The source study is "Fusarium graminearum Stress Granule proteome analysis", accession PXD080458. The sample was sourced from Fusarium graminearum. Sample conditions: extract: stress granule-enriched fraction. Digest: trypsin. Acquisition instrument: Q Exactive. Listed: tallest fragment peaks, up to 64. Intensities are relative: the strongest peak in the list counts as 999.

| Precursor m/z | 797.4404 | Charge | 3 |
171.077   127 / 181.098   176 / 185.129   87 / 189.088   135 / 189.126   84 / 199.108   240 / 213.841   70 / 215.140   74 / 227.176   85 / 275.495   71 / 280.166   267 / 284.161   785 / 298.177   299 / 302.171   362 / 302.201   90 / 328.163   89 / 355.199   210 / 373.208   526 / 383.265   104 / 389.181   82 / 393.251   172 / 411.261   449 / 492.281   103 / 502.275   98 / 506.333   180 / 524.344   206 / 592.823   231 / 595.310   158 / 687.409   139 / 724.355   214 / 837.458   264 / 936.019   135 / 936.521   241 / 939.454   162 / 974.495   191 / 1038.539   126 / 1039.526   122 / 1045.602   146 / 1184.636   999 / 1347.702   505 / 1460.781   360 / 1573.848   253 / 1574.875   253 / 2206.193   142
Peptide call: STLAFPTVLLYPLHLESDFVK
Posterior probability: 99%
Mods: none | Monoisotopic mass: 2389.2933 Da | Mass error: +2.5 ppm | Share of listed intensity explained: 79% | Bonds covered: 12 of 20 | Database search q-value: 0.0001 | From protein: Cns1/TTC4 wheel domain-containing protein (FUG_LOCUS350193, A0A4U9EFT3) | Location: 297-317 | Precursor neutral mass: 2389.299 Da | Residues whose order the peaks leave open: S1-T2, P6-V8, P12-L13, H14-L15, S17-D18, F19-K21
Assignments:
y3 393.25
y5 595.31
y6 724.36
y8 974.50
y10 1184.64
y10++ 592.82
y11 1347.70
y12 1460.78
y13 1573.85
y16++ 936.02
b2 189.09
b3 302.17
b4 373.21
b2-H2O 171.08
b3-H2O 284.16
b4-H2O 355.20
b5-H2O 502.28
int. PT-H2O 181.10
int. LA 185.13
int. PT 199.11
int. TL 215.14
int. LL 227.18
int. PTV-H2O 280.17
int. PTV 298.18
int. PTVL 411.26
int. PTVLL 524.34
int. PTVLLY 687.41
y16++ isotope 936.52